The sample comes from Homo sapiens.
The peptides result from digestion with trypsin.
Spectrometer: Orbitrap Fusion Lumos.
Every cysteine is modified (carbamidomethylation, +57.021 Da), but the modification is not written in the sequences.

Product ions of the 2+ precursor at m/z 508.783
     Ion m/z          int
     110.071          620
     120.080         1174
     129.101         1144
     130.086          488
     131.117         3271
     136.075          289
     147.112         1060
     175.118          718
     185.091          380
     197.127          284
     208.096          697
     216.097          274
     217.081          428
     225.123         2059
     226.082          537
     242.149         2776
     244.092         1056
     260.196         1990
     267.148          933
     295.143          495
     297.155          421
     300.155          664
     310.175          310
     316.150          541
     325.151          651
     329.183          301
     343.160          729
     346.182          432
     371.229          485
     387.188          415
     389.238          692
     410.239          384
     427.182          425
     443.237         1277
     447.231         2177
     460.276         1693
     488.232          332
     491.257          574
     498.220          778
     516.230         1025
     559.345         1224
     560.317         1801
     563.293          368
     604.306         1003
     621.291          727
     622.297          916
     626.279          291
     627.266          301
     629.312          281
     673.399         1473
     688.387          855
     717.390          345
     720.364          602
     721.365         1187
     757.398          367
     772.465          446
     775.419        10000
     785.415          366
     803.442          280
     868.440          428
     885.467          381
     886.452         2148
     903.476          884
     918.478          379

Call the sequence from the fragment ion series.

At charge 2+, a precursor m/z of 508.783 gives a neutral mass of 1015.551 Da.

Start at 19.018 (water plus a proton) and follow the y series from the C-terminus:
y1 147.112: +128.094 = K
y2 260.196: +113.084 = L/I
y3 389.238: +129.042 = E
y4 460.276: +71.038 = A
y5 559.345: +99.069 = V
y6 688.387: +129.042 = E
y7 775.419: +87.032 = S
y8 903.476: +128.057 = Q
Final y -> MH+: 113.08 = L/I

From the N-terminus, the b series, with one proton (1.007) as its origin:
b2 242.149: +241.142 = possibly L/I + Q
b3 329.183: +87.034 = S

With a calculated mass of 1015.555 Da, LQSEVAELK is the matched peptide. The ladders do not distinguish L from I.

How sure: 0.99
What each peak is: 775.42 = y7; 242.15 = b2; 886.45 = y8-NH3; 225.12 = b2-NH3; 260.20 = y2; 460.28 = y4; 443.24 = y8-H2O++; 559.35 = y5; 129.10 = y1-H2O; 147.11 = y1; 903.48 = y8; 688.39 = y6; 389.24 = y3; 300.16 = EVA internal; 316.15 = SEV internal; 130.09 = y1-NH3; 371.23 = y3-H2O; 217.08 = SE internal; 387.19 = SEVA internal; 885.47 = y8-H2O; 329.18 = b3; 216.10 = QS internal